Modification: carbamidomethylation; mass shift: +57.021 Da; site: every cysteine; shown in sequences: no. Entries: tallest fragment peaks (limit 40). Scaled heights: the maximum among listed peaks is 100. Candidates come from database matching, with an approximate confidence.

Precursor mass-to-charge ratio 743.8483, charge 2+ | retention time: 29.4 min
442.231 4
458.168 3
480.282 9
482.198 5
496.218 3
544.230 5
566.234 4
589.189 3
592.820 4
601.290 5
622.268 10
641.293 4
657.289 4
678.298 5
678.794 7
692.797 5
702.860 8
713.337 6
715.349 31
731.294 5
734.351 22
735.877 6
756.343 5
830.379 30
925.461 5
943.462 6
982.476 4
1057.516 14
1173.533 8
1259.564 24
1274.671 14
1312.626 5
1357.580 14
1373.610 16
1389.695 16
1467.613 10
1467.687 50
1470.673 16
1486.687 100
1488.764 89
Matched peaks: 715.349 is y6 | 830.379 is y7 +D | 943.462 is y8 +L | 1057.516 is y9 +N | 1259.564 is y11 +SD | 1373.610 is y12 +N | 544.230 is b5 | 925.461 is y8-H2O | 678.298 is y12-H2O++ | 678.794 is y12-NH3++ | 1486.687 is p
Putative IDs:
- LNSDNLDWSSAHK - 0.99
Chemical formula: C63H95N19O23
Calculated mass: 1485.6848 Da
Share of listed intensity explained: 42%
Bonds covered: 6 of 12
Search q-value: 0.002
Observed mass: 1485.682 Da
Residues whose order the peaks leave open: S3-D4, W8-K13

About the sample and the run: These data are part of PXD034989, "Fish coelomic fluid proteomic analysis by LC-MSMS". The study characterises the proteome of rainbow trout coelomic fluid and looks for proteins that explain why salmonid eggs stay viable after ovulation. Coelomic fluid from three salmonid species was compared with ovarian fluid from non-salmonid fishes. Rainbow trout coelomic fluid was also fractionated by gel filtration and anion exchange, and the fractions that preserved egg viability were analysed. Digestion enzyme: trypsin. Which instrument? timsTOF Pro.